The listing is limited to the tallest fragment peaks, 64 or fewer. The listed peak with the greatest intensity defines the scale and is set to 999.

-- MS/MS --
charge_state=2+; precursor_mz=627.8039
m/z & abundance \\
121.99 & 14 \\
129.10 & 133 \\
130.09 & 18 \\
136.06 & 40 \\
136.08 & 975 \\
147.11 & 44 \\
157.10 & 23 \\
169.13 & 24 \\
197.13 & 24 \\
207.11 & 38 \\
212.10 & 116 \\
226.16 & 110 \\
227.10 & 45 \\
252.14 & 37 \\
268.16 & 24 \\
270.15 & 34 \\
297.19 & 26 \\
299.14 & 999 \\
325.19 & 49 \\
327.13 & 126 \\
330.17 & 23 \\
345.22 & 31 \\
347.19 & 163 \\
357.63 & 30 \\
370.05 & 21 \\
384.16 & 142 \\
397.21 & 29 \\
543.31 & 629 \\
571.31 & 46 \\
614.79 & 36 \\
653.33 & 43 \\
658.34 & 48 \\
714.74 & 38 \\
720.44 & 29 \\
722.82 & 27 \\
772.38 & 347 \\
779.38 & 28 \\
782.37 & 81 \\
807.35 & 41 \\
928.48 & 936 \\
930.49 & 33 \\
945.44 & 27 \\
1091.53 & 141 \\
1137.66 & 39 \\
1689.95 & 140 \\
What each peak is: 147.11 (y1 +K), 347.19 (y3 +AE), 543.31 (y5 +PV), 658.34 (y6 +D), 772.38 (y7 +N), 928.48 (y9 +GV), 1091.53 (y10 +Y), 327.13 (b2 +YY), 384.16 (b3 +G), 129.10 (y1-H2O), 130.09 (y1-NH3), 299.14 (a2), 157.10 (int. GV), 169.13 (int. PV-CO), 197.13 (int. PV), 397.21 (int. PVAE), 136.08 (Imm-Y)
Best hit: YYGVNDPVAEK, 99%
Monoisotopic mass: 1253.5928 Da | Mass error: +0.3 ppm | Intensity explained: 79% | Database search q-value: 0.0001 | Precursor neutral mass: 1253.593 Da | Order not shown by the fragments: P7-V8, A9-E10

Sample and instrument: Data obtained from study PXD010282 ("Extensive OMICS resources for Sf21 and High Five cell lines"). The study's record names Spodoptera frugiperda and Trichoplusia ni. Sample details: strain: High Five; material: cells; extract: tryptic peptides, high pH reversed-phase prefractionated; method: MaxQuant Andromeda peak list, HCD FTMS. Protein digestion was performed with trypsin. The software merged each recognised isotope cluster into one peak at charge 1.